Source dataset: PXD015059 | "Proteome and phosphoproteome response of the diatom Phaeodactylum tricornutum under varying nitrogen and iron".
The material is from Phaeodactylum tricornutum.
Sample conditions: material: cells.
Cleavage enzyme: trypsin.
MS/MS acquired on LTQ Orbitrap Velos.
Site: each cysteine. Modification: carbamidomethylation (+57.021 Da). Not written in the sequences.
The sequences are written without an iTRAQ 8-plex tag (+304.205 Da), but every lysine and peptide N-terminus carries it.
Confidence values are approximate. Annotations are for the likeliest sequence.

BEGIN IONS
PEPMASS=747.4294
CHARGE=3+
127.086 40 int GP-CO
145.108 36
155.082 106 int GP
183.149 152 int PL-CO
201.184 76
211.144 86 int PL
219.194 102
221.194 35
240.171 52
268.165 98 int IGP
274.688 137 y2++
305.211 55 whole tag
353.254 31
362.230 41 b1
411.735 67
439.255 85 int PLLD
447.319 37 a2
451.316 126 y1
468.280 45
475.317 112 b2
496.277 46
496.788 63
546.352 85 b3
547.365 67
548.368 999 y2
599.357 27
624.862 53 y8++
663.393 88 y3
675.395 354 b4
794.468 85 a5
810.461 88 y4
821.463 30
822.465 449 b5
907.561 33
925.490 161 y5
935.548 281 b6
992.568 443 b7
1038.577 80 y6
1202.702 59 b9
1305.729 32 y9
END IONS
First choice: GIAEFIGPLLDFDPK
Estimated confidence: near certain, 99%
Elemental formula: C92[13C]14H166N22[15N]2O28
Precursor error: -2.2 ppm
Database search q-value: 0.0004
Protein match: non-specific serine/threonine protein kinase (PHATR_10531, B5Y5B3)
Position in protein: 482-496
Neutral mass: 2239.266 Da
Residues whose order the peaks leave open: P8-L9